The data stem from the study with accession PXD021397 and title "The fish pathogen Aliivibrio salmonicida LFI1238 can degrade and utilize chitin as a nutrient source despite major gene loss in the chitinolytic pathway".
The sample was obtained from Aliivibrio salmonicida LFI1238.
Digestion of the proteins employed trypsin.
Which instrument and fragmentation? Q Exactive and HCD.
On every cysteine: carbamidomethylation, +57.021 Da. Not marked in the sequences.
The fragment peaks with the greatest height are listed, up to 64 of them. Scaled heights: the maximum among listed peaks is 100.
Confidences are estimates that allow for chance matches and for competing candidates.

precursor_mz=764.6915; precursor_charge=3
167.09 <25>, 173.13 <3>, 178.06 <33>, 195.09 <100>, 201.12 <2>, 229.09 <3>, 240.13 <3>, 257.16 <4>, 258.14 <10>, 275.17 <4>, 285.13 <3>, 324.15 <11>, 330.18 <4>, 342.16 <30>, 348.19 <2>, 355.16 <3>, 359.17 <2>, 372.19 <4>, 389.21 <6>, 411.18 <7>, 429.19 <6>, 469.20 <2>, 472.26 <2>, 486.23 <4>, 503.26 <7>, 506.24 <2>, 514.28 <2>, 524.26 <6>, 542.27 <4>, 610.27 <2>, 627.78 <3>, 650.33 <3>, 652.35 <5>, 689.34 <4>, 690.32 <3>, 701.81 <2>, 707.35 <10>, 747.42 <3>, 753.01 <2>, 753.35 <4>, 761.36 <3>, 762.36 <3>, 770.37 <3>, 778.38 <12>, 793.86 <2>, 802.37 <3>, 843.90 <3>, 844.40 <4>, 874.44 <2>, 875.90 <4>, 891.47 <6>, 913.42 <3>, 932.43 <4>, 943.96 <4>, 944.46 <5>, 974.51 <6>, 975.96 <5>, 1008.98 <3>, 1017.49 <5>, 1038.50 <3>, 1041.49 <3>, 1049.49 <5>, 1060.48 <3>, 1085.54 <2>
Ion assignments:
| m/z | ion |
|---|---|
| 275.17 | y2 |
| 389.21 | y3 |
| 503.26 | y4 |
| 650.33 | y5 |
| 707.35 | y6 |
| 778.38 | y7 |
| 891.47 | y8 |
| 1038.50 | y9 |
| 802.37 | y14 2+ |
| 875.90 | y15 2+ |
| 975.96 | y17 2+ |
| 1049.49 | y18 2+ |
| 195.09 | b2 |
| 342.16 | b3 |
| 429.19 | b4 |
| 542.27 | b5 |
| 689.34 | b6 |
| 627.78 | b11 2+ |
| 257.16 | y2-H2O |
| 258.14 | y2-NH3 |
| 372.19 | y3-NH3 |
| 486.23 | y4-NH3 |
| 690.32 | y6-NH3 |
| 761.36 | y7-NH3 |
| 974.51 | y9-CH4SO |
| 770.37 | y14-CH4SO 2+ |
| 793.86 | y14-NH3 2+ |
| 843.90 | y15-CH4SO 2+ |
| 943.96 | y17-CH4SO 2+ |
| 1017.49 | y18-CH4SO 2+ |
| 324.15 | b3-H2O |
| 411.18 | b4-H2O |
| 524.26 | b5-H2O |
| 167.09 | a2 |
| 514.28 | a5 |
| 173.13 | int(SL-CO) |
| 201.12 | int(SL) |
| 229.09 | int(NN) |
| 285.13 | int(HF) |
| 330.18 | int(FSL-H2O) |
| 348.19 | int(FSL) |
| 844.40 | y15-CH4SO 2+ 13C |
| 944.46 | y17-CH4SO 2+ 13C |
Match: GHFSLFGQDHQM[+15.9949]IAGFNNQK (confident)
Mods: oxidation on M12
Calculated monoisotopic mass: 2291.0542 Da
Matched intensity: 79%
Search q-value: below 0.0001
Source protein: TonB-dependent iron-siderophore receptor (VSAL_I0137, B6EP95)
Protein's organism: Aliivibrio salmonicida
Precursor neutral mass: 2291.053 Da
Residues the ladder does not order: G1-H2, G7-Q11, Q19-K20